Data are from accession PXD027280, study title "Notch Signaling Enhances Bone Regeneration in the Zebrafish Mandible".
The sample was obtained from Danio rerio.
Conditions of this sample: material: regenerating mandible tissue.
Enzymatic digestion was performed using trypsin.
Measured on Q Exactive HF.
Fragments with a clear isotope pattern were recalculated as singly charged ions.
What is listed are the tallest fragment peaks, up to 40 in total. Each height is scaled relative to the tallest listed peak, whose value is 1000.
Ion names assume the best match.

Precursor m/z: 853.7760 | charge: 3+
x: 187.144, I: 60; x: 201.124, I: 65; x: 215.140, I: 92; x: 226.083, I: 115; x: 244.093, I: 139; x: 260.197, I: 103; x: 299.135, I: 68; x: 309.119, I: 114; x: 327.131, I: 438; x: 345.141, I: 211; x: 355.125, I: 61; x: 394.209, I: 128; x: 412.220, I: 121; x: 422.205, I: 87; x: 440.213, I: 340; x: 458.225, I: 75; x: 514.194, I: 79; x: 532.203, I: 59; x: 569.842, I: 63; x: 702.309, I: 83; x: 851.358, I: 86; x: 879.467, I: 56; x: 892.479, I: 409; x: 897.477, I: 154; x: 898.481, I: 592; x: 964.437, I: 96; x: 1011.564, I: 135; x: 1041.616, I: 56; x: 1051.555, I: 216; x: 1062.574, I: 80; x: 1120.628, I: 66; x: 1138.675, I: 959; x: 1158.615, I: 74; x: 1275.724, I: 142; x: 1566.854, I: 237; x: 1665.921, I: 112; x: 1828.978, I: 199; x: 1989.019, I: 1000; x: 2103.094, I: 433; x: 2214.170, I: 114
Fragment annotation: y3(2+) = 187.144 | internal-TL = 215.140 | b2-H2O = 226.083 | b2 = 244.093 | y2 = 260.197 | b3-H2O = 327.131 | b3 = 345.141 | b4-H2O = 440.213 | b4 = 458.225 | y10(2+) = 569.842 | y9 = 1041.616 | y18(2+) = 1051.555 | y10 = 1138.675 | y20(2+) = 1158.615 | y11 = 1275.724 | y14 = 1566.854 | y15 = 1665.921 | y16 = 1828.978 | y17 = 1989.019
Call: ENTLIC[Carbamidomethyl]YVSGFHPPDITIELLK (confident)
Mods: carbamidomethylation on C6 | Theoretical neutral mass: 2558.3091 Da | Precursor error: -1.1 ppm | Explained intensity: 60% | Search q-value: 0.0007 | Protein: Beta-2-microglobulin (b2ml, E7F1G6) | Position in protein: 39-60 | Protein's organism: Danio rerio | Measured neutral mass: 2558.306 Da